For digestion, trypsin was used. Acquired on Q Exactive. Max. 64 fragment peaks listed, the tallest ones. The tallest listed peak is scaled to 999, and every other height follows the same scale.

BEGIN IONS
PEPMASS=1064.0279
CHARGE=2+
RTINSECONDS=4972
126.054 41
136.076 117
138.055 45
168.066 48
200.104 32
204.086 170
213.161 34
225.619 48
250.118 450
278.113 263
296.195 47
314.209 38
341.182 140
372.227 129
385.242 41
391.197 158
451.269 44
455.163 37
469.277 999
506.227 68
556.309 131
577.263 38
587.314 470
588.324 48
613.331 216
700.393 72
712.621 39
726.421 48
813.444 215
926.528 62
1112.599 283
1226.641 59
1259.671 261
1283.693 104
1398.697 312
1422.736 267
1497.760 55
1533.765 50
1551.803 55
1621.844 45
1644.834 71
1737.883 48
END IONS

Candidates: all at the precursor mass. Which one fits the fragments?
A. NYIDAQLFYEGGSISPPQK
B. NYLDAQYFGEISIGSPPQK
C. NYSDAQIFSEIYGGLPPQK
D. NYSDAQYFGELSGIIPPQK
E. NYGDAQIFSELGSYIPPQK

B; NYLDAQYFGEISIGSPPQK.

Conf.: 99%
Peak identities:
469.277 → y4
250.118 → a2
1112.599 → y11
1422.736 → y13
278.113 → b2
1259.671 → y12
613.331 → y6
813.444 → y8
391.197 → b3
556.309 → y5
372.227 → y3
136.076 → imm. Y
506.227 → b4
926.528 → y9
1533.765 → y14-NH3
726.421 → y7
1621.844 → y15
451.269 → y4-H2O
577.263 → b5
200.104 → int(AQ)
Looks chimeric with: VLTVAFVDGGQAGNVIPESVR (2+), giving b2 213.161, b3 314.209, y5 587.314, y14 1398.697, y15 1497.760, y16 1644.834